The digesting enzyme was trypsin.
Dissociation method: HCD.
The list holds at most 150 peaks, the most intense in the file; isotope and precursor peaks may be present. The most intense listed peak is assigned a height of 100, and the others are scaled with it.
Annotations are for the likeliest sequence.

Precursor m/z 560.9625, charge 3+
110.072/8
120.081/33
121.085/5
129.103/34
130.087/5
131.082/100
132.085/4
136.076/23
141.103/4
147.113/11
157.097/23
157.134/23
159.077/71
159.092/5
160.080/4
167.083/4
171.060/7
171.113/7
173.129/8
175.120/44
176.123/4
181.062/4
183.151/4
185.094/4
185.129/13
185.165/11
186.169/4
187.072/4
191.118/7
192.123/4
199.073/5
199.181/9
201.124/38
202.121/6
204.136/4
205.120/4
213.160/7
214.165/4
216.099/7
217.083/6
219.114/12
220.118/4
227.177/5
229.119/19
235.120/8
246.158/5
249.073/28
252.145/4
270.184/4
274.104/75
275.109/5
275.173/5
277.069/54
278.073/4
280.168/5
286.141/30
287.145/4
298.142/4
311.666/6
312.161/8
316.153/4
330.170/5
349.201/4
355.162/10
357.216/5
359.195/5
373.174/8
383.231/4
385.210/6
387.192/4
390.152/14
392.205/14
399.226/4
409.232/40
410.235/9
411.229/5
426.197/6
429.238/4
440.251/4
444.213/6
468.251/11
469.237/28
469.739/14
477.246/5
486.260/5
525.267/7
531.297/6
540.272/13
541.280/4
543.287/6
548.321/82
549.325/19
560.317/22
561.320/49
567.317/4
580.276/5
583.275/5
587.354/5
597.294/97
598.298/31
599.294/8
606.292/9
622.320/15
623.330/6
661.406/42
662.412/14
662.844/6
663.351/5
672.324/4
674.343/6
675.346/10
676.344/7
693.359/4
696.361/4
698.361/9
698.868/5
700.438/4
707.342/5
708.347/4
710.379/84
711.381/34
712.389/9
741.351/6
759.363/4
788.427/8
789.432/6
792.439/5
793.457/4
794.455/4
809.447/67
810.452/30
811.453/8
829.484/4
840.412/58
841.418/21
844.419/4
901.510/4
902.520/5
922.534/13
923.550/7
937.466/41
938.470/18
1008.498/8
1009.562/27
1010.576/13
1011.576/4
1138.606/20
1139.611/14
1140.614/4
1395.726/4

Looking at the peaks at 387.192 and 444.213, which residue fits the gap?
Measured gap 57.021 versus residue mass 57.021: a match to glycine (G).

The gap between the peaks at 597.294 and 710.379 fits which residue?
Here the gap is 113.085, a match for leucine or isoleucine (L/I) with its residue mass of 113.084.

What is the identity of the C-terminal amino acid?
R, arginine.

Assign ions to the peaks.
175.120  y1
409.232  y3
205.120  y3++
540.272  y4
597.294  y5
710.379  y6
809.447  y7
922.534  y8
1009.562  y9
1138.606  y10
159.077  b2
274.104  b3
387.192  b4
444.213  b5
672.324  b7
392.205  y3-NH3
693.359  y6-NH3
788.427  y15-H2O++
426.197  b5-H2O
525.267  b6-H2O
741.351  b8-H2O
131.082  a2
359.195  a4
129.103  internal GV-CO
157.097  internal GV
171.113  internal LG
173.129  internal SI-CO
185.165  internal IV-CO
187.072  internal AD
199.073  internal ES-H2O
201.124  internal SI
213.160  internal IV
217.083  internal ES
229.119  internal DL
235.120  internal PH
270.184  internal LGV
286.141  internal DLG
298.142  internal VES-H2O
316.153  internal VES
373.174  internal GVES
385.210  internal DLGV
399.226  internal LGVE
429.238  internal VESI
110.072  imm(H)
132.085  a2 iso1
160.080  b2 iso1
176.123  y1 iso1
186.169  internal IV-CO iso1
275.109  b3 iso1
287.145  internal DLG iso1
410.235  y3 iso1
541.280  y4 iso1
598.298  y5 iso1
711.381  y6 iso1
712.389  y6 iso2
810.452  y7 iso1
811.453  y7 iso2
1139.611  y10 iso1
1140.614  y10 iso2

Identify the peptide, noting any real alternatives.
SADLGVESIVIGMPHR (confident)

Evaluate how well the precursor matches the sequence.
The calculated m/z comes out at 560.9628, for an error of -0.5 ppm.

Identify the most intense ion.
m/z 131.082 represents a2, namely the first 2 residues (SA), charge 1+, minus CO.

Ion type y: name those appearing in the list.
y1, y3, y4, y5, y6, y7, y8, y9 and y10.

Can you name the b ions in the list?
b2, b3, b4, b5 and b7.